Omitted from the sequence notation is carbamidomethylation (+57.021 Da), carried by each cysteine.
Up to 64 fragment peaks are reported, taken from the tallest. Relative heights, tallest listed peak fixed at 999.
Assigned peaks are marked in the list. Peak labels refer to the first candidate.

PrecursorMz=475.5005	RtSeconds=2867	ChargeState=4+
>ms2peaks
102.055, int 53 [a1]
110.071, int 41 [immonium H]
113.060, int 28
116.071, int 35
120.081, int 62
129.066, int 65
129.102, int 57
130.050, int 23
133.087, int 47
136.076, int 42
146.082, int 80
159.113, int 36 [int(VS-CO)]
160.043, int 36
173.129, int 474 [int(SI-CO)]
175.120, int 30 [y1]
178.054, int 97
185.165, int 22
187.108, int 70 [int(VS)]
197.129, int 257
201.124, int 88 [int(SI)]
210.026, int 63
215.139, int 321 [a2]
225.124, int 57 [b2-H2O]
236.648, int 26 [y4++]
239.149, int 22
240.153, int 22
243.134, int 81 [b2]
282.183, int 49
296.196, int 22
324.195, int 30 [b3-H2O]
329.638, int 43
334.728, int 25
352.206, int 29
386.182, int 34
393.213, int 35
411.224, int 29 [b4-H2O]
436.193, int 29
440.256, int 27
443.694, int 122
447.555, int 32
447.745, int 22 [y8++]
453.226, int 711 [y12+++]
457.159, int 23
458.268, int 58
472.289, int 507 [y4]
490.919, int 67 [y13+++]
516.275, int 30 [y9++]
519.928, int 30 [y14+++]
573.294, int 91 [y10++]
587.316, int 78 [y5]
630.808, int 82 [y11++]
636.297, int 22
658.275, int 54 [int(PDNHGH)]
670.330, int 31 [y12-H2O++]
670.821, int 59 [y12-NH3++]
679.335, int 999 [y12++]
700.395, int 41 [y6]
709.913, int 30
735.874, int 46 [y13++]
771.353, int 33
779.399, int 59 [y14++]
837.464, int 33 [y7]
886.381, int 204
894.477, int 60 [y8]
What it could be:
- EIVSIPDNHGHIDPSLR (prob. 99%)
Modified residues: none; Molecular formula: C82H131N25O27; Precursor error: +4.3 ppm; Explained intensity: 71%; Cleavages seen: 13 of 16; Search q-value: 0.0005

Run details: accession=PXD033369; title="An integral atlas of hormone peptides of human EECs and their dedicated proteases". The sample was obtained from Homo sapiens. Sample details: genotype: wild type. No enzymatic digestion preceded the measurement of these peptides. Instrument: Orbitrap Exploris 480.